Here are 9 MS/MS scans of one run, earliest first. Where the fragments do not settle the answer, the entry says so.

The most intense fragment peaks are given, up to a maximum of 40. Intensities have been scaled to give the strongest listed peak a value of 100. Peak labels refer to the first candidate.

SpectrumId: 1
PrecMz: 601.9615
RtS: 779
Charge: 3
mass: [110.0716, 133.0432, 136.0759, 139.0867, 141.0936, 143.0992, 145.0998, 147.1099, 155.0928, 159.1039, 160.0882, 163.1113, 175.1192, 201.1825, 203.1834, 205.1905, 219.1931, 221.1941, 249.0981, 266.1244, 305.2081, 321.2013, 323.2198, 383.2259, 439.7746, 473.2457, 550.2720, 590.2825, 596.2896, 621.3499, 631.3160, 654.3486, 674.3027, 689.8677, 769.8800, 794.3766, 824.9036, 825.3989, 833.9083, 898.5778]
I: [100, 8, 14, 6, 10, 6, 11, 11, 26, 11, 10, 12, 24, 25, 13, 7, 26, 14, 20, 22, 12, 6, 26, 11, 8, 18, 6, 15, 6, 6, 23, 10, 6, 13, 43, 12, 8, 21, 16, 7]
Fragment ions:
110.0716,imm. H
133.0432,imm. C(cam)
175.1192,y1
596.2896,p-NH3³⁺
Plausible peptides:
1. [+304.2054]-HQC[+57.0215]AGSEEAVQQR (0.60)

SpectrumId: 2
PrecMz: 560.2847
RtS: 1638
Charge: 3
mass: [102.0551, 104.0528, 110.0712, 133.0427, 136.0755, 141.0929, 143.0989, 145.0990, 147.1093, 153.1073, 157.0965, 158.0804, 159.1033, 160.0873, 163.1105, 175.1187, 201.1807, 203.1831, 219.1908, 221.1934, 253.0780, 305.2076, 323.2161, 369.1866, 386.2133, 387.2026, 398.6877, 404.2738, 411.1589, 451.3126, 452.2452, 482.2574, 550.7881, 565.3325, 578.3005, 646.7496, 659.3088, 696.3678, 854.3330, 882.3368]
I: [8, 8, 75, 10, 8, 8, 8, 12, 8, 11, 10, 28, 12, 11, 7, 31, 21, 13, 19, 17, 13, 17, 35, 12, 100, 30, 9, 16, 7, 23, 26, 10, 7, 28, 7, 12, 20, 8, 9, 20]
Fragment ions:
102.0551,imm. E
104.0528,imm. M
133.0427,imm. C(cam)
451.3126,y1
452.2452,b1
565.3325,b2
696.3678,b3
Plausible peptides:
1. [+304.2054]-M[+15.9949]LMEEC[+57.0215]NK[+304.2054] (0.90)
Modified residues: an iTRAQ 8-plex tag on the N-terminus, oxidation on M1, carbamidomethylation on C6 and an iTRAQ 8-plex tag on K8
Monoisotopic mass: 1677.8350 Da
Precursor mass error: -1.6 ppm
Residues the ladder does not order: E4-N7

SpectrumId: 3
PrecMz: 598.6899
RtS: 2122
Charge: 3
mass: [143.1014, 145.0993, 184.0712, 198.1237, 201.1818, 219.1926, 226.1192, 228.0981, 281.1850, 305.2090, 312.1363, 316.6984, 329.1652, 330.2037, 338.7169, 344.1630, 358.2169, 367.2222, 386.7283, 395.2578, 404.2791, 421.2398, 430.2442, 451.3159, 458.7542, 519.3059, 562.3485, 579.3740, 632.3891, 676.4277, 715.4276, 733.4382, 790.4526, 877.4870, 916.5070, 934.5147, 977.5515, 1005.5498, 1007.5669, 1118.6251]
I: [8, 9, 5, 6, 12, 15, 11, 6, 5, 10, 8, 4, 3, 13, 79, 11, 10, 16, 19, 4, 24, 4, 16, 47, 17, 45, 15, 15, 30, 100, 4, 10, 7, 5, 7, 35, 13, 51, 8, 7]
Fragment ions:
198.1237,internal PQ-CO
226.1192,internal PQ
305.2090,intact tag
330.2037,y3-NH3²⁺
338.7169,y3²⁺
395.2578,y4²⁺
404.2791,b1
451.3159,y1
519.3059,b2
562.3485,y2-NH3
579.3740,y2
632.3891,b3
676.4277,y3
715.4276,b4-H2O
733.4382,b4
790.4526,b5
877.4870,b6
916.5070,b7-H2O
934.5147,b7
977.5515,a8
1005.5498,b8
1118.6251,b9
Plausible peptides:
1. [+304.2054]-VDITGSGALPQK[+304.2054] (0.99)
Modified residues: an iTRAQ 8-plex tag on the N-terminus and an iTRAQ 8-plex tag on K12
Monoisotopic mass: 1793.0508 Da
Precursor mass error: -1.6 ppm
Residues the ladder does not order: none

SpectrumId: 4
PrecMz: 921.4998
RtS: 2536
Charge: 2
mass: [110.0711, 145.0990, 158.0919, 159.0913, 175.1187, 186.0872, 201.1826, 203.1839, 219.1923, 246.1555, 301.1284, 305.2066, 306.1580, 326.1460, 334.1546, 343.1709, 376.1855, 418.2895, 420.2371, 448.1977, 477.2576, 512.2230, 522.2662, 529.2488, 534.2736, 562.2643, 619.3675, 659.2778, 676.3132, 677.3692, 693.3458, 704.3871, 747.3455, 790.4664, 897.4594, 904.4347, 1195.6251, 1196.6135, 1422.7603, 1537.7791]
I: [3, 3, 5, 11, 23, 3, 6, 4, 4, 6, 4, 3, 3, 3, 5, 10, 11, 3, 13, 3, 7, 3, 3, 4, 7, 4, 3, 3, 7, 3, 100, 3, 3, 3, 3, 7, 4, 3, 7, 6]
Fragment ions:
158.0919,y1-NH3
175.1187,y1
420.2371,b1
477.2576,b2
534.2736,b3
704.3871,b5
897.4594,y9
1195.6251,y12
1422.7603,y15
Plausible peptides:
1. [+304.2054]-DGGIGIQGIM[+15.9949]GPPGPR (0.85)
Modified residues: an iTRAQ 8-plex tag on the N-terminus and oxidation on M10
Monoisotopic mass: 1840.9772 Da
Precursor mass error: +4.2 ppm
Residues the ladder does not order: I6-Q7, G8-P15

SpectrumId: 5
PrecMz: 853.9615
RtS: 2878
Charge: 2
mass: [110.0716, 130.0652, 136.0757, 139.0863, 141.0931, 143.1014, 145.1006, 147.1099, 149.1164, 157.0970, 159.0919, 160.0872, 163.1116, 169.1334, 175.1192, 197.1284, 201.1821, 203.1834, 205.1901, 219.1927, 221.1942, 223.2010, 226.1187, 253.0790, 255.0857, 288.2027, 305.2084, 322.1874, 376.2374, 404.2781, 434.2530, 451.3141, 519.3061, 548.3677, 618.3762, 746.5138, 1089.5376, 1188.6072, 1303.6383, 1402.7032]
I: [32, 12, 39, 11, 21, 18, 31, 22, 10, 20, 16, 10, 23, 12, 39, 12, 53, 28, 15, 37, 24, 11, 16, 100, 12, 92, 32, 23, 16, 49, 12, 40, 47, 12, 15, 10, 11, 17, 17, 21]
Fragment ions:
175.1192,y1
288.2027,y2
404.2781,b1
519.3061,b2
618.3762,b3
1089.5376,y9
1188.6072,y10
1303.6383,y11
Plausible peptides:
1. [+304.2054]-VDVLENQAMDLR (0.90)
Modified residues: an iTRAQ 8-plex tag on the N-terminus
Monoisotopic mass: 1705.8976 Da
Precursor mass error: +6.4 ppm
Residues the ladder does not order: L4-D10

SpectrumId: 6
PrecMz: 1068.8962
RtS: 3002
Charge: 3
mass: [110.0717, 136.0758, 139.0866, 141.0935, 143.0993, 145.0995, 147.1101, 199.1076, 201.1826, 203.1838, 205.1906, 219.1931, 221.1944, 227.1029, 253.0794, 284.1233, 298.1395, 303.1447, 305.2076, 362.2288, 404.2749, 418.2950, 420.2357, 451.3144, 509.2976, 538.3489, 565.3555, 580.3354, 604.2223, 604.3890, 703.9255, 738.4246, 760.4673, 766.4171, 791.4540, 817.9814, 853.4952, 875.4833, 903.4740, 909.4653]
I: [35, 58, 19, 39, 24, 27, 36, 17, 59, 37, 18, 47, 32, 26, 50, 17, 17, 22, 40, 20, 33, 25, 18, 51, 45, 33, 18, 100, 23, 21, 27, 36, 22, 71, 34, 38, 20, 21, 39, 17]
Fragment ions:
418.2950,b1
451.3144,y1
538.3489,y2
703.9255,b7²⁺
760.4673,b8²⁺
Plausible peptides:
1. [+304.2054]-LGK[+304.2054]LEQELNAANMAMEEADSK[+304.2054] (0.90)
Modified residues: an iTRAQ 8-plex tag on the N-terminus, an iTRAQ 8-plex tag on K3 and an iTRAQ 8-plex tag on K21
Monoisotopic mass: 3203.6934 Da
Precursor mass error: -8.3 ppm
Residues the ladder does not order: G2-E7, N9-D19

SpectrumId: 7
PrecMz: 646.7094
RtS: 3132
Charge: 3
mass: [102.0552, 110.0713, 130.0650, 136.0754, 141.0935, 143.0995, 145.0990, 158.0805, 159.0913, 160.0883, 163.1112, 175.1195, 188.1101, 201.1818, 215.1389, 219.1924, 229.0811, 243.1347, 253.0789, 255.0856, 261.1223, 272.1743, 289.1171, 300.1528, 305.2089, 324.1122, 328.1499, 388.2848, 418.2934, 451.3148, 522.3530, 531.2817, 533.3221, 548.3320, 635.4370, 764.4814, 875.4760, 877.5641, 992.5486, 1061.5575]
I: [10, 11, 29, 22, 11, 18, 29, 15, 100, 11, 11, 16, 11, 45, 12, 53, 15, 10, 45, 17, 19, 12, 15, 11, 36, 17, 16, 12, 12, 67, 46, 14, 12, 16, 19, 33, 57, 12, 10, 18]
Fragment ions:
102.0552,imm. E
451.3148,y1
531.2817,b6²⁺
635.4370,y3
764.4814,y4
877.5641,y5
1061.5575,b6
Plausible peptides:
1. [+304.2054]-RDLNEELEALK[+304.2054] (0.90)
Modified residues: an iTRAQ 8-plex tag on the N-terminus and an iTRAQ 8-plex tag on K11
Monoisotopic mass: 1937.1043 Da
Precursor mass error: +1.1 ppm
Residues the ladder does not order: R1-E6, A9-L10

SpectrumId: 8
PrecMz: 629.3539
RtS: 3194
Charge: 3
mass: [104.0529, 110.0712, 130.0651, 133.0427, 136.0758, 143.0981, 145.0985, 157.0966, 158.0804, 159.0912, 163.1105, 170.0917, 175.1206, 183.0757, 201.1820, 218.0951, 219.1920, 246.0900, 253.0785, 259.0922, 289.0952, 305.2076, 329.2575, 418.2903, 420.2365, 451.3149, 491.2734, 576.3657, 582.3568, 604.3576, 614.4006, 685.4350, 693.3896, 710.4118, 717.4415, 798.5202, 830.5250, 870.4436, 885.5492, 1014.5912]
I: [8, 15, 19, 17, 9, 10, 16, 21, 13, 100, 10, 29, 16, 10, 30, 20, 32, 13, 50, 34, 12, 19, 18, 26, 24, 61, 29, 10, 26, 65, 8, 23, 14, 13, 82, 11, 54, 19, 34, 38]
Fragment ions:
104.0529,imm. M
133.0427,imm. C(cam)
159.0912,imm. W
289.0952,internal C[+57.0215]Q
420.2365,b1
451.3149,y1
491.2734,b2
576.3657,a3
582.3568,y2
604.3576,b3
693.3896,y3-NH3
710.4118,y3
717.4415,b4
830.5250,b5
870.4436,y4
Plausible peptides:
1. [+304.2054]-DALLLWC[+57.0215]QMK[+304.2054] (0.99)
Modified residues: an iTRAQ 8-plex tag on the N-terminus, carbamidomethylation on C7 and an iTRAQ 8-plex tag on K10
Monoisotopic mass: 1885.0415 Da
Precursor mass error: -0.9 ppm
Residues the ladder does not order: none

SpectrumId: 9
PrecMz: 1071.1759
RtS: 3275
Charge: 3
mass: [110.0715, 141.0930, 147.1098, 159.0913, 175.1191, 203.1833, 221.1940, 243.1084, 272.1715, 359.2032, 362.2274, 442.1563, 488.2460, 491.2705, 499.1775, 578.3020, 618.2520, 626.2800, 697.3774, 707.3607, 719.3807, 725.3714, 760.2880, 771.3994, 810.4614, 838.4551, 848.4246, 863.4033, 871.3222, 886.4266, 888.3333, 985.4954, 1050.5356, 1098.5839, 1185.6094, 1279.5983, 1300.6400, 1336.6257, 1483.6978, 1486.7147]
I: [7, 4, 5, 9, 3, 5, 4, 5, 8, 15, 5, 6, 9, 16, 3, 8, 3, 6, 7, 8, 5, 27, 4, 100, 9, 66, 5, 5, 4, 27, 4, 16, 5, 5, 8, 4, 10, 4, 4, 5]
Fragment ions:
159.0913,imm. W
175.1191,y1
243.1084,internal NQ
272.1715,y2
359.2032,y3
362.2274,b1
442.1563,internal PDND
488.2460,y4
491.2705,b2
499.1775,internal PDNDG
578.3020,b3
697.3774,a4
707.3607,b4-H2O
725.3714,b4
771.3994,y7
810.4614,a5
838.4551,b5
886.4266,y8
985.4954,y9
1050.5356,b7
1098.5839,y10
1185.6094,y11
1279.5983,b9
1300.6400,y12
1336.6257,b10
1483.6978,b11
1486.7147,y13
Plausible peptides:
1. [+304.2054]-GESFLPDNDGFNQWDSLVDPSVESPR (0.99)
Modified residues: an iTRAQ 8-plex tag on the N-terminus
Monoisotopic mass: 3210.5049 Da
Precursor mass error: +0.3 ppm
Residues the ladder does not order: P6-D7, N8-D9, N12-Q13, P20-V22

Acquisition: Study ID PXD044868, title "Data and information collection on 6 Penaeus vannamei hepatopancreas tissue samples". Origin (species): Penaeus vannamei. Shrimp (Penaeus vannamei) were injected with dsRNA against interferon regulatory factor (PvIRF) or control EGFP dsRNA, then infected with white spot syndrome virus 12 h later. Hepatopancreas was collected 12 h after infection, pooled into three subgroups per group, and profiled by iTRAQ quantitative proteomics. Sample details: material: hepatopancreas; treatment: white spot syndrome virus infection; time: 12 h post infection. Protease: trypsin. Which instrument? Q Exactive HF.